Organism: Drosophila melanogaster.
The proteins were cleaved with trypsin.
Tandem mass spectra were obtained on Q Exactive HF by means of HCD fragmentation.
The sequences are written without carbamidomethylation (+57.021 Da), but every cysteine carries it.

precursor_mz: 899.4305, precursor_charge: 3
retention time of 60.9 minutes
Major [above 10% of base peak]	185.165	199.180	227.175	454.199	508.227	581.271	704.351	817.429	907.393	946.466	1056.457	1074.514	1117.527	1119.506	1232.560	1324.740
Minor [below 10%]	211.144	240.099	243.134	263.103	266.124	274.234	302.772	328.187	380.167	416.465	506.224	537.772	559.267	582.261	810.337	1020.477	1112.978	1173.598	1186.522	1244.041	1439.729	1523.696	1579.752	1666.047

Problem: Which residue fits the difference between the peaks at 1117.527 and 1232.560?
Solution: The two peaks differ by 115.033; this matches aspartate (D), residue mass 115.027.

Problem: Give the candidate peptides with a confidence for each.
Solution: NQHQPVIEQVGSFDPLPNDYNER (very strong, 99%)

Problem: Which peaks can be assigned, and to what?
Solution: 581.27 = y(4), 810.34 = y(6), 907.39 = y(7), 454.20 = y(7)(2+), 1020.48 = y(8), 1117.53 = y(9), 559.27 = y(9)(2+), 1232.56 = y(10), 1523.70 = y(13), 380.17 = b(3), 508.23 = b(4), 704.35 = b(6), 817.43 = b(7), 946.47 = b(8), 1074.51 = b(9), 537.77 = b(9)(2+), 1173.60 = b(10), 1579.75 = b(14), 211.14 = internal PL, 243.13 = internal IE, 263.10 = internal FD, 266.12 = internal QH

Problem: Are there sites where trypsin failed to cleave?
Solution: None were missed.

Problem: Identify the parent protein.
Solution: Small ribosomal subunit protein bS16m (mRpS16, Q9V6Y3), residues 43 to 65.

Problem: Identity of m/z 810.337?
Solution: mz=810.337; ion=y(6); description=the last 6 residues (NDYNER), charge 1+

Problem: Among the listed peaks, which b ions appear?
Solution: b3, b4, b6, b7, b8, b9, b10 and b14.